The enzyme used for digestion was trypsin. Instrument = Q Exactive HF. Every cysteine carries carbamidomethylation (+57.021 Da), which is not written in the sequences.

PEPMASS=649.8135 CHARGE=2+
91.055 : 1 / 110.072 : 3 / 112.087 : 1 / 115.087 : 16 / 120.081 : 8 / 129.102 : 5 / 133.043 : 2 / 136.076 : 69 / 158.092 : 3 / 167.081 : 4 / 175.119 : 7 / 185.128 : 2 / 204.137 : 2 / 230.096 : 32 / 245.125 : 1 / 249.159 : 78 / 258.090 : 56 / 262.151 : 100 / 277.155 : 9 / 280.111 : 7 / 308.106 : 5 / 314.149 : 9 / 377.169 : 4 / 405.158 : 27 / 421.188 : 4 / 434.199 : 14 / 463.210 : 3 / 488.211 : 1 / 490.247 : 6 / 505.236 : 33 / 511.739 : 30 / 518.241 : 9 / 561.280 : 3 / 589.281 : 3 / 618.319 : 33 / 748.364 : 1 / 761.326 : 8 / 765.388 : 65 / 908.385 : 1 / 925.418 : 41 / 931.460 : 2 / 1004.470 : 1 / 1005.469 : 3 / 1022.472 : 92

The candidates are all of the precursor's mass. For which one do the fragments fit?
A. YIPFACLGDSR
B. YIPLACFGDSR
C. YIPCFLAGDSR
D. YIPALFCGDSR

C (YIPCFLAGDSR). Match counts for b and y ions: 8 for A, 8 for B, 11 for C and 8 for D.

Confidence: secure
Assigned peaks: imm R-NH3 112.09 | imm F 120.08 | imm C(cam) 133.04 | imm Y 136.08 | y1-NH3 158.09 | y1 175.12 | int LA 185.13 | int PC-CO 230.10 | y2-NH3 245.13 | a2 249.16 | int PC 258.09 | y2 262.15 | b2 277.16 | int CF-CO 280.11 | int CF 308.11 | int PCF 405.16 | int CFL 421.19 | y4 434.20 | y8²⁺ 463.21 | y5-NH3 488.21 | y5 505.24 | y9²⁺ 511.74 | int IPCF 518.24 | int PCFLA 589.28 | y6 618.32 | y7-NH3 748.36 | y7 765.39 | y8-NH3 908.39 | y8 925.42 | y9-H2O 1004.47 | y9 1022.47